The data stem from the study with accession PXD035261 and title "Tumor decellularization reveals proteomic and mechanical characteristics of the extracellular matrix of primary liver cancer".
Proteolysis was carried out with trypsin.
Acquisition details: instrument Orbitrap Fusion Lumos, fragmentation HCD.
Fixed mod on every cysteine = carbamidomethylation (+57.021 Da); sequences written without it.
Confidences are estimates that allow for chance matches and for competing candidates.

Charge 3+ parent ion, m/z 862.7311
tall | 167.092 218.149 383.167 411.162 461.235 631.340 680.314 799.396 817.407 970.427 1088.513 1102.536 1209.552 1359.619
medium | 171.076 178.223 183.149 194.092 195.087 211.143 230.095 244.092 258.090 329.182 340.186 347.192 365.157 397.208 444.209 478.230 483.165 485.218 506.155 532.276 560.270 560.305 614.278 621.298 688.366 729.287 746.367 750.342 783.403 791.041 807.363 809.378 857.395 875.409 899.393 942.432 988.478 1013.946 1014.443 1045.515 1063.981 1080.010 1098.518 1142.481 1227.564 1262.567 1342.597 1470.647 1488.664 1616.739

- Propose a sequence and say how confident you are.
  {"TDGHPLEGYKEPCGGLEDAVNEAK": "99%"}

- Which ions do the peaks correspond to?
  218.15  y2
347.19  y3
461.24  y4
560.31  y5
631.34  y6
746.37  y7
875.41  y8
1045.52  y10
1102.54  y11
1262.57  y12
1359.62  y13
680.31  y13(2+)
1488.66  y14
1088.51  y20(2+)
411.16  b4
621.30  b6
750.34  b7
807.36  b8
970.43  b9
1098.52  b10
1227.56  b11
1013.95  b19(2+)
329.18  y3-H2O
444.21  y4-NH3
857.40  y8-H2O
1342.60  y13-NH3
1470.65  y14-H2O
1080.01  y20-NH3(2+)
1209.55  b11-H2O
383.17  a4
942.43  a9
167.09  internal GH-CO
183.15  internal PL-CO
195.09  internal GH
211.14  internal PL
230.10  internal PC-CO
244.09  internal NE
258.09  internal PC
340.19  internal PLE
397.21  internal PLEG
478.23  internal EGYK
485.22  internal PCGGL
560.27  internal PLEGY
688.37  internal PLEGYK
1014.44  b19(2+) 13C

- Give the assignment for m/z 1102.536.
  m/z 1102.536 is due to y11, that is, the last 11 residues (GGLEDAVNEAK), charge 1+.

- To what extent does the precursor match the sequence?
  By calculation the m/z is 862.7307, which means an error of +0.4 ppm.

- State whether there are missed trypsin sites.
  The count is 1, after K10.